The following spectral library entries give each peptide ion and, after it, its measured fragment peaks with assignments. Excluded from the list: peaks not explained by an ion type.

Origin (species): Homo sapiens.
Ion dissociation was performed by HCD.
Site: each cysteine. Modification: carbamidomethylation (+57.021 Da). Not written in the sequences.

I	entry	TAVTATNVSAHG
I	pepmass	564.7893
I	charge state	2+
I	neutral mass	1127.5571
MZ I(rel) label
110.073 7 immonium H
145.098 45 a2
155.083 2 b2-18
173.093 100 b2
173.129 10 internal VT-28
183.114 2 internal VT-18
201.125 19 internal VT
213.100 29 y2
216.099 2 internal TN
254.151 8 b3-18
272.162 22 b3
284.138 9 y3
355.200 7 b4-18
369.682 3 y8-18(2+)
371.170 25 y4
373.212 8 b4
420.208 8 y9-18(2+)
420.702 2 y9-17(2+)
469.742 8 y10-18(2+)
470.241 17 y5
505.261 2 y11-18(2+)
555.785 2 precursor-18(2+)
584.281 13 y6
685.330 41 y7
738.364 5 y8-18
756.369 45 y8
839.406 13 y9-18
857.417 89 y9
956.487 29 y10
Chance of being right: 0.99

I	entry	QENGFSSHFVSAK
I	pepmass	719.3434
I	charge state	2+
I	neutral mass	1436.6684
MZ I(rel) label
120.082 8 immonium F
129.103 33 y1-18
130.087 10 y1-17
147.113 25 y1
218.151 10 y2
230.115 13 a2
240.098 25 b2-18
241.081 10 b2-17
258.109 13 b2
305.183 53 y3
404.251 25 y4
412.147 38 b4-17
505.255 9 y9(2+)
551.319 24 y5
590.795 23 y11(2+)
646.310 8 y12-18(2+)
655.320 11 y12(2+)
688.372 11 y6
710.340 59 precursor-18(2+)
710.837 100 precursor-17(2+)
775.414 11 y7
862.443 41 y8
870.351 11 b8-17
1066.527 12 y10
1180.578 50 y11
Chance of being right: 0.99